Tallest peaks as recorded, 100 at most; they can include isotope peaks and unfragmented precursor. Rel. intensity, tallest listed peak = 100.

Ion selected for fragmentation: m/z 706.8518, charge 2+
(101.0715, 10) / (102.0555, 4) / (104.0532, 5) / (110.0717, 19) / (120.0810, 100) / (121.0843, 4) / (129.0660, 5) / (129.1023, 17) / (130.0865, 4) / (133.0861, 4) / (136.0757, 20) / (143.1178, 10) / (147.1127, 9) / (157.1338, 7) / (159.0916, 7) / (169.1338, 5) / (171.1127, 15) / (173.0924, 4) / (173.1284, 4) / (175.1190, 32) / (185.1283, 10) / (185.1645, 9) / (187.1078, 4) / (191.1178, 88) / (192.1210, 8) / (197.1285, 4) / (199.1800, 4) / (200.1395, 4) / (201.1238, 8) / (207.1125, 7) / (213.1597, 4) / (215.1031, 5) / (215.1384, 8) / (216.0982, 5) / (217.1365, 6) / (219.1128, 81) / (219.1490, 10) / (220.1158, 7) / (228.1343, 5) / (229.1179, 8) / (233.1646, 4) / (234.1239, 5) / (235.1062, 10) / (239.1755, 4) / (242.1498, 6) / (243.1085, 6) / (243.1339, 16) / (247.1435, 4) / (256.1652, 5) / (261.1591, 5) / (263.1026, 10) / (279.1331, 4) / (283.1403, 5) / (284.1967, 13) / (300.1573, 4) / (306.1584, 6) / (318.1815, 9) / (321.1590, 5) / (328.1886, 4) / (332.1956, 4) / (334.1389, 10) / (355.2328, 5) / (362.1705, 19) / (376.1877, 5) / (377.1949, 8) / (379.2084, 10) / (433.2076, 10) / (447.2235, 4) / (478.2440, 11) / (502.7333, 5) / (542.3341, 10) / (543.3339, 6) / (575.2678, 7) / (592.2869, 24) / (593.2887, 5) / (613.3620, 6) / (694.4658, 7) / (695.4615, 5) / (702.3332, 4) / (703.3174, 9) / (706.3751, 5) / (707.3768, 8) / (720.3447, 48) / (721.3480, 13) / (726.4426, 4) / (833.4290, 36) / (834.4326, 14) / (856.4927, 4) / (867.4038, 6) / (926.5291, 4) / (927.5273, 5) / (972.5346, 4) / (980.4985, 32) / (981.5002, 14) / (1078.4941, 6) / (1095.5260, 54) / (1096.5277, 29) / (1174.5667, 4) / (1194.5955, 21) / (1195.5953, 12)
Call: AFVDFLQNTAMR (confidence 99%)
Mods: none
Formula: C63H97N17O18S
Share of listed intensity explained: 67%
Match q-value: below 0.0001
Precursor neutral mass: 1411.689 Da
Peak identities:
175.1190 → y1
306.1584 → y2
377.1949 → y3
478.2440 → y4
592.2869 → y5
720.3447 → y6
833.4290 → y7
980.4985 → y8
1095.5260 → y9
1194.5955 → y10
219.1128 → b2
318.1815 → b3
433.2076 → b4
702.3332 → y6-H2O
703.3174 → y6-NH3
1078.4941 → y9-NH3
191.1178 → a2
173.0924 → TA internal
187.1078 → VD-CO internal
215.1031 → VD internal
216.0982 → NT internal
219.1490 → FV-CO internal
233.1646 → FL-CO internal
235.1062 → DF-CO internal
242.1498 → LQ internal
243.1085 → QN internal
247.1435 → FV internal
261.1591 → FL internal
263.1026 → DF internal
362.1705 → FVD internal
376.1877 → DFL internal
101.0715 → Q immonium
104.0532 → M immonium
120.0810 → F immonium
121.0843 → F immonium M+1
192.1210 → a2 M+1
220.1158 → b2 M+1
593.2887 → y5 M+1
721.3480 → y6 M+1
834.4326 → y7 M+1
981.5002 → y8 M+1
1096.5277 → y9 M+1
1195.5953 → y10 M+1

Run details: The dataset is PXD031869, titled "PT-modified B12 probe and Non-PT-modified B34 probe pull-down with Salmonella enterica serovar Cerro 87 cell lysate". The analysed material came from Salmonella enterica subsp. enterica serovar Cerro. Experimental condition: strain: Cerro 87; material: cell lysate pull-down; medium: LB; treatment: PT-modified DNA probe B12 pull-down. Proteins were cut into peptides with trypsin. The data come from Q Exactive.